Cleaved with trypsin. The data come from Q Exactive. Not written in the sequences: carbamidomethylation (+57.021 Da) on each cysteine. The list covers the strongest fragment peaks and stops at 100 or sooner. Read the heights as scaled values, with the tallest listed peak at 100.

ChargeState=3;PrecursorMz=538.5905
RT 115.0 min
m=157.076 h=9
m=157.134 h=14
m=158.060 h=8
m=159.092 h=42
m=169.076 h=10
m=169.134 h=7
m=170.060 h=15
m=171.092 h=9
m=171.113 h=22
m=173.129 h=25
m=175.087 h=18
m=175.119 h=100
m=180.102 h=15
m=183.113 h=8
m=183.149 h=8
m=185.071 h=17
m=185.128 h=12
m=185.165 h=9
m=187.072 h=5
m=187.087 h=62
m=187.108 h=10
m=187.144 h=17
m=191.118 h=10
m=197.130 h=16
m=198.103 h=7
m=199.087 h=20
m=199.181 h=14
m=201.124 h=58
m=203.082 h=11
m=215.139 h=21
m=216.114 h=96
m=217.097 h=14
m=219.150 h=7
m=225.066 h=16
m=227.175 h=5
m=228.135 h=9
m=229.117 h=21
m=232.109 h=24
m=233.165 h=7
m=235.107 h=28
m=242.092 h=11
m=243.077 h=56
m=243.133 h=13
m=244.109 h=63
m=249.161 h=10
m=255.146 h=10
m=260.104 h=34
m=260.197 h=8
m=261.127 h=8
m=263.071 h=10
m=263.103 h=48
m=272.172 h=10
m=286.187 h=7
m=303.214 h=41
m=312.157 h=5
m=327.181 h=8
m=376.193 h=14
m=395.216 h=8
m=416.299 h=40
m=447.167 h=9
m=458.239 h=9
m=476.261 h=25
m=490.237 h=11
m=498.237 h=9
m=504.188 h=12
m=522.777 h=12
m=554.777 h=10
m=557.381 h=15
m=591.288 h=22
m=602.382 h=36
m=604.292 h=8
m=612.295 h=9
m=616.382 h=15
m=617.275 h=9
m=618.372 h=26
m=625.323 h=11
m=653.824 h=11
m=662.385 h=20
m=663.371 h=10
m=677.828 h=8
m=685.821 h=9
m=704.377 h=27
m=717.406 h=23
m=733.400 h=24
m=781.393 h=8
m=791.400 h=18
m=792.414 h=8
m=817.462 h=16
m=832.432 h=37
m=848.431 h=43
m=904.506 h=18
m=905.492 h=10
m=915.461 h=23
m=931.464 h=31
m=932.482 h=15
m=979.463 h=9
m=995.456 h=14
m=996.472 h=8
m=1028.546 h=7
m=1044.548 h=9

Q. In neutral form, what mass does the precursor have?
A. Evaluating 3 × (m/z − 1.00728) gives 1612.750 Da.

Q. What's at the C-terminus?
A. Arginine [R].

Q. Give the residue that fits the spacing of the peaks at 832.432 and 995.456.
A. Measured gap 163.024 versus residue mass 163.030: a match to methionine (M) with dioxidation.

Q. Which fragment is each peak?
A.
imm. W 159.092
y1 175.119
a2 216.114
b2 244.109
y2-NH3 286.187
y2 303.214
y3 416.299
y7++ 498.237
y8++ 554.777
y4 602.382
y9++ 612.295
y10++ 685.821
y5 717.406
y6 832.432
y7 995.456

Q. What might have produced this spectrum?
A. GWFDLM(+31.99)DDWLKR
Match confidence: 0.90

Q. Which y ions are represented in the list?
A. y1, y2, y3, y4, y5, y6, y7, y8, y9 and y10.

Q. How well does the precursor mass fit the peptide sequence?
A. Calculation gives m/z 538.5854, hence an error of +9.4 ppm.

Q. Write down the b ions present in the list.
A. b2.

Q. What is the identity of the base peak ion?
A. The peak at m/z 175.119 is y1: the last residue (R), charge 1+.